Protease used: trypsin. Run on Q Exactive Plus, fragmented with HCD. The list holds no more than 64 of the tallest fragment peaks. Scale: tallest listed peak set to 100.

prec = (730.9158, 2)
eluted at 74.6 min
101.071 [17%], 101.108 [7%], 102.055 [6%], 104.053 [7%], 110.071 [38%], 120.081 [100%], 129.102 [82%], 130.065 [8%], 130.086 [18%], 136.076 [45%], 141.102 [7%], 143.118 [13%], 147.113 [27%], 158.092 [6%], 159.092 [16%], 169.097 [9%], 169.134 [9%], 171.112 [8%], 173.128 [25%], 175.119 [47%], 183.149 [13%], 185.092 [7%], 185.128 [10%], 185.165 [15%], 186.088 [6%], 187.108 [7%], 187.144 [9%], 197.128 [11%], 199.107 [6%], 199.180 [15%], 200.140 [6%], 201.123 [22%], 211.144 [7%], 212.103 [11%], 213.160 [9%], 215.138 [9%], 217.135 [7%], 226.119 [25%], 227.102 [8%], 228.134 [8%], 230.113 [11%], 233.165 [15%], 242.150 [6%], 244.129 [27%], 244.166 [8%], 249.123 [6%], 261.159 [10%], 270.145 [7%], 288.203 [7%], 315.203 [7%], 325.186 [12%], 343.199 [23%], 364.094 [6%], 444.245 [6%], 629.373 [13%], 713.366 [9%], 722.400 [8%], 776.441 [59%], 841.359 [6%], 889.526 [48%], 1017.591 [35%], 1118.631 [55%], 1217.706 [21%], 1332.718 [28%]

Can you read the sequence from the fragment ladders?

Precursor m/z 730.9158 at 2+ works out to 1459.817 Da neutral mass.

Reading the y ions from the C-terminus, with water plus a proton (19.018) as the start:
y1 175.119: +156.101 = R
y2 288.203: +113.084 = L/I
y 629.373: +341.170 = a gap (residues unknown)
y 776.441: +147.068 = F
y 889.526: +113.085 = L/I
y 1017.591: +128.065 = Q
y 1118.631: +101.040 = T
y 1217.706: +99.075 = V
y 1332.718: +115.012 = D
Spacing between the final y ion and MH+: 128.11 = K

Take a proton (1.007) as the start and read the b series from the N-terminus:
b2 244.129: +243.122 = a gap, perhaps D + K, or R + S
b3 343.199: +99.070 = V
b4 444.245: +101.046 = T

So far the sequence reads KDVTQLF<341.170>LR, with masses in place of the unread parts. I and L are not distinguished.

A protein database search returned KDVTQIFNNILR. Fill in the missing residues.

341.170 Da is NNI, whose residues add up to 341.170.
The whole peptide comes to 1459.815 Da, against 1459.817 measured.

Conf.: confident
Peak annotations: immonium Q = 101.07, a1 = 101.11, immonium F = 120.08, y1-NH3 = 158.09, int VT-CO = 173.13, y1 = 175.12, int NI-CO = 200.14, int VT = 201.12, int TQ-H2O = 212.10, b2-H2O = 226.12, b2-NH3 = 227.10, int NI = 228.13, int TQ = 230.11, int IF-CO = 233.17, int QI = 242.15, b2 = 244.13, int IF = 261.16, y2 = 288.20, a3 = 315.20, b3-H2O = 325.19, b3 = 343.20, b4 = 444.25, y5 = 629.37, parent-NH3^2 = 722.40, y6 = 776.44, y7 = 889.53, y8 = 1017.59, y9 = 1118.63, y10 = 1217.71, y11 = 1332.72